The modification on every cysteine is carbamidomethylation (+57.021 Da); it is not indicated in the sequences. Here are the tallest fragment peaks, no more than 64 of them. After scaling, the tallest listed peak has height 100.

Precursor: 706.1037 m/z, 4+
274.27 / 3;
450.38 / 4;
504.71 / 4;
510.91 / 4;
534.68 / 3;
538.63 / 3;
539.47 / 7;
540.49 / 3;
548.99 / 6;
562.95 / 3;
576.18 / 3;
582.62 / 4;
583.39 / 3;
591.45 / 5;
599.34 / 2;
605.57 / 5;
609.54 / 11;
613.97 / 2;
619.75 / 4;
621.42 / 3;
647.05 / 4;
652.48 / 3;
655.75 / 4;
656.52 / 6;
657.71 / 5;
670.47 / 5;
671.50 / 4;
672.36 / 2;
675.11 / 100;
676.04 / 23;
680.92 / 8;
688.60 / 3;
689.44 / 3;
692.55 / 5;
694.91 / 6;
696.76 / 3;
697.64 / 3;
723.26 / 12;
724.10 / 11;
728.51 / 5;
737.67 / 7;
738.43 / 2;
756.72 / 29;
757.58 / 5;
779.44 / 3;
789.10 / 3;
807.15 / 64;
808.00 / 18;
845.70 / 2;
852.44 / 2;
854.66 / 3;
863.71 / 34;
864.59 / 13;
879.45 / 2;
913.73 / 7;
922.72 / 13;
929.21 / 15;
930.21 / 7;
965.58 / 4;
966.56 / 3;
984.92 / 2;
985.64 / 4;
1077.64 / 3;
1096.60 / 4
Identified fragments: 675.11: y12(2+), 756.72: y13(2+) +Y, 807.15: y14(2+) +T, 863.71: y15(2+) +I, 929.21: y16(2+) +M, 985.64: y17(2+) +L, 621.42: b5, 852.44: b7 +AC, 1096.60: b9 +LM
Top hit: YKDTLACLMITYPSTNGVFDKEVR (good)
Molecular formula: C125H197N31O39S2
Theoretical neutral mass: 2820.3826 Da
Precursor mass error: +1.1 ppm
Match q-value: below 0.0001
Precursor neutral mass: 2820.386 Da
Order not fixed by the main ion series: Y1-L5, A6-C7, P13-R24

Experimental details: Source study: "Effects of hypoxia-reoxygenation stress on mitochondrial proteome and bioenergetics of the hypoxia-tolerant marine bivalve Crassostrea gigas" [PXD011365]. Sample species: Magallana gigas. Conditions of this sample: material: gill mitochondria; extract: phosphoprotein-enriched mitochondrial proteins. Peptides were generated by digestion with trypsin. MS2 resolution: low (0.5 m/z tolerance).